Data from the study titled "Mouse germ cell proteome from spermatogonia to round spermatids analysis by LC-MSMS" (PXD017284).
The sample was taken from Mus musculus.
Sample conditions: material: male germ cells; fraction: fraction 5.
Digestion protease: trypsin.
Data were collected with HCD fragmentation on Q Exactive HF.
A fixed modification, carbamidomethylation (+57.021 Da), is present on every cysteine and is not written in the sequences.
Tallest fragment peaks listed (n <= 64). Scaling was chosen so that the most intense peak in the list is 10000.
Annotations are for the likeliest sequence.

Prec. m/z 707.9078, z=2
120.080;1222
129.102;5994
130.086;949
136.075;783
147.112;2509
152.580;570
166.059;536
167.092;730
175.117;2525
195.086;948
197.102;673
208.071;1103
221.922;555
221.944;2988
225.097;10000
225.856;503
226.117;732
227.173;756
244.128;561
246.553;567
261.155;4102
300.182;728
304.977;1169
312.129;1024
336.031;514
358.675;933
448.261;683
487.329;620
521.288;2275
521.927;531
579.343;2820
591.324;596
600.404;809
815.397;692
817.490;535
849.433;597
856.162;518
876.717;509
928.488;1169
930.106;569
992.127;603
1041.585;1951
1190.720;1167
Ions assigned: y1 +K 147.112; y2 +N 261.155; y5 +LLI 600.404; y11 1190.720; b2 +SH 225.097; b3 +S 312.129; b7++ 358.675; b9 +VL 928.488; b10 +L 1041.585; b10++ 521.288; y1-H2O 129.102; y1-NH3 130.086; y2-NH3 244.128; a2 197.102; int. LL 227.173
Candidate sequences:
  SHSGPIHVLLINK [99%]
Intensity explained: 58%
Bonds covered: 8 of 12
Protein match: Transcription factor E2F5 (E2f5, Q61502)
Protein's organism: Mus musculus
Measured neutral mass: 1413.801 Da
Residues the ladder does not order: S1-H2, G4-H7